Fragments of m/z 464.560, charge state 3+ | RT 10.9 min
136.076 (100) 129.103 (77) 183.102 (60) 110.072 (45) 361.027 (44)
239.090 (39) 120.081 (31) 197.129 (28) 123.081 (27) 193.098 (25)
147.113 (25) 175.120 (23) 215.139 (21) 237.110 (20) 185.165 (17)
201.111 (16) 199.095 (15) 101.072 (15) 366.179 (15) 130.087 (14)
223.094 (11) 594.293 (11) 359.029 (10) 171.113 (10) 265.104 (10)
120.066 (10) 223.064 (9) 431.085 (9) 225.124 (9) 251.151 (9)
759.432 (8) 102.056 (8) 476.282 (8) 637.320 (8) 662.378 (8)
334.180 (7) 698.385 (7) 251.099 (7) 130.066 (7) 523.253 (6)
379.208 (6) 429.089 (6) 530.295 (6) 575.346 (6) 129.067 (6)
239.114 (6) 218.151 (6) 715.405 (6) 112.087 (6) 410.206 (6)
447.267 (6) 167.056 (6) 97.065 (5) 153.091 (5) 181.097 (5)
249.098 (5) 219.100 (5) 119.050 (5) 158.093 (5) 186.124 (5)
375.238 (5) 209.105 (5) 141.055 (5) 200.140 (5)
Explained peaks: 147.11 is y(1) +K | 218.15 is y(2) +A | 523.25 is y(5) +GTM(ox) | 594.29 is y(6) +A | 366.18 is y(7)²⁺ +H | 129.10 is y(1)-H2O | 130.09 is y(1)-NH3 | 200.14 is y(2)-H2O | 530.30 is y(6)-CH4SO | 334.18 is y(7)-CH4SO²⁺ | 225.12 is b(2)-H2O | 102.06 is a(1) | 215.14 is a(2) | 110.07 is Imm-H | 136.08 is Imm-Y
Peptide call: ELGYPTHAGTM(ox)AK
Match probability: 90%
Matched intensity: 37%; Bond coverage: 5 of 12; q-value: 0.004; Observed mass: 1390.658 Da; Order not shown by the fragments: E1-T6, G9-M11

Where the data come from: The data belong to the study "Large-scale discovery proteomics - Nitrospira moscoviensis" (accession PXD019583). Organism of origin: Nitrospira moscoviensis. enzyme=trypsin. The instrument in this experiment was Q Exactive.